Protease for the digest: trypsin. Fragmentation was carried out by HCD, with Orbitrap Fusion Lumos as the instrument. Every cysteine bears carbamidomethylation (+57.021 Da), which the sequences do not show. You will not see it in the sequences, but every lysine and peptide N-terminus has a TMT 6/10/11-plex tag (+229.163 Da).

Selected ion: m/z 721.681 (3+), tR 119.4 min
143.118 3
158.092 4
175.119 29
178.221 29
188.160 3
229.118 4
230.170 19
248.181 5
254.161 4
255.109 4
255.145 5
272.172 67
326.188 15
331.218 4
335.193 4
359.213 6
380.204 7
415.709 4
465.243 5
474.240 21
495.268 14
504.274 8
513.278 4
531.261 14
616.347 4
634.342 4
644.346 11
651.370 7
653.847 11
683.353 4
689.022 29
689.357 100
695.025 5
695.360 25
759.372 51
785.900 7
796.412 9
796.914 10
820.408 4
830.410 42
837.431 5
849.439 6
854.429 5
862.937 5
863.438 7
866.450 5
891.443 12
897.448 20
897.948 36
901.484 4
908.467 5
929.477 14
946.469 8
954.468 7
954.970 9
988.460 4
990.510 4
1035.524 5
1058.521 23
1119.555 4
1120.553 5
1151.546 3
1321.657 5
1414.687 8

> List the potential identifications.
1. EDGIDAVEVAADRPGS[+79.9663]PR	0.99

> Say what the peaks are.
175.12 [y1]; 272.17 [y2]; 359.21 [b1]; 474.24 [b2]; 531.26 [b3]; 644.35 [b4]; 759.37 [b5]; 830.41 [b6]; 929.48 [b7]; 1058.52 [b8]; 1414.69 [b12]; 785.90 [b13(2+)]; 862.94 [b15(2+)]; 158.09 [y1-NH3]; 254.16 [y2-H2O]; 255.15 [y2-NH3]; 495.27 [y5-H3PO4]; 651.37 [y6-H3PO4]; 326.19 [y6-H3PO4(2+)]; 837.43 [y8-H3PO4]; 908.47 [y9-H3PO4]; 504.27 [y10-H3PO4(2+)]; 653.85 [y13-H3PO4(2+)]; 796.41 [y16-H3PO4(2+)]; 854.43 [b15-NH3(2+)]; 897.45 [b16-H3PO4(2+)]; 331.22 [a1]; 616.35 [a4]; 901.48 [a7]; 689.02 [precursor-H3PO4(3+)]; 229.12 [int(ID)]; 230.17 [intact tag]; 796.91 [y16-H3PO4(2+) M+1]; 863.44 [b15(2+) M+1]; 897.95 [b16-H3PO4(2+) M+1]

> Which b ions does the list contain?
b1, b2, b3, b4, b5, b6, b7, b8, b12, b13 and b15.